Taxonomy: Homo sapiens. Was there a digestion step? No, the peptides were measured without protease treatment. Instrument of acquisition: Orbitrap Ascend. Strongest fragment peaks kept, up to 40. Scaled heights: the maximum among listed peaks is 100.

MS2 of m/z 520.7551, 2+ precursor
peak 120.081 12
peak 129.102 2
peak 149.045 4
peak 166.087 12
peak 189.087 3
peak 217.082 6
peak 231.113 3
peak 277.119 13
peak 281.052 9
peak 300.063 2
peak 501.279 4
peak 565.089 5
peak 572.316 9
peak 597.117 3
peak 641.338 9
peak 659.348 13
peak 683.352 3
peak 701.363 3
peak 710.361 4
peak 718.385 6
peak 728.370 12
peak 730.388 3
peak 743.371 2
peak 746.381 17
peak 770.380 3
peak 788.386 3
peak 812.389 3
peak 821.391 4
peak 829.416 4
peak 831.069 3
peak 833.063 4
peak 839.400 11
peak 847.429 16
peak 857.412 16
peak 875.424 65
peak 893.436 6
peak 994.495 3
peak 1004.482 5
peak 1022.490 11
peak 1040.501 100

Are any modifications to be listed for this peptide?
Modifications to report: none.

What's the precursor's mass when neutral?
1039.496 Da, obtained as 2 × (m/z − 1.00728).

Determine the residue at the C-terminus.
Residue: phenylalanine (F).

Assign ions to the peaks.
166.087 is y1 +F, 501.279 is b4, 572.316 is b5 +A, 659.348 is b6 +S, 746.381 is b7 +S, 875.424 is b8 +E, 277.119 is y2-H2O, 641.338 is b6-H2O, 728.370 is b7-H2O, 857.412 is b8-H2O, 718.385 is a7, 847.429 is a8, 1040.501 is precursor, 189.087 is internal-SE-CO, 217.082 is internal-SE, 120.081 is imm(F)

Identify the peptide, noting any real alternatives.
  RKSEASSEF 0.99

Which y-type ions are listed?
y1.

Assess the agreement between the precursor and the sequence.
theoretical_mz=520.7540; error=+2.1 ppm.